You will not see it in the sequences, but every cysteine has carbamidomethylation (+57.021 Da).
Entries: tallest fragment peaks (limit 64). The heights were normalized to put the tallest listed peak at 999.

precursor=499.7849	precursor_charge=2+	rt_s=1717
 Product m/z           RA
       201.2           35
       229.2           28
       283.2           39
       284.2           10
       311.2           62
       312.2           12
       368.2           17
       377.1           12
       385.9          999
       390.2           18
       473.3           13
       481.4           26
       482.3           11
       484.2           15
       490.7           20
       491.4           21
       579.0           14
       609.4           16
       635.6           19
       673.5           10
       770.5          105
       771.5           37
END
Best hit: DIPGLLTNR (prob. 0.90)
Backbone bonds with an ion: 2 of 8
Residues whose order the peaks leave open: D1-I2, P3-L6, T7-R9
Assigned peaks: 201.2 (a2); 229.2 (b2); 385.9 (y7^2); 390.2 (y3); 609.4 (b6); 770.5 (y7); 771.5 (y7 iso1)

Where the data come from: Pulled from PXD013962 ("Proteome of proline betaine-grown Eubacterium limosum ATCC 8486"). Species of origin: Eubacterium limosum. Experimental condition: strain: ATCC 8486; material: cells; medium: defined medium with 50 mM proline betaine; treatment: growth substrate proline betaine. Proteins were cut into peptides with trypsin. Mass spectrometer: Orbitrap Fusion. Fragment tolerance: 0.5 m/z.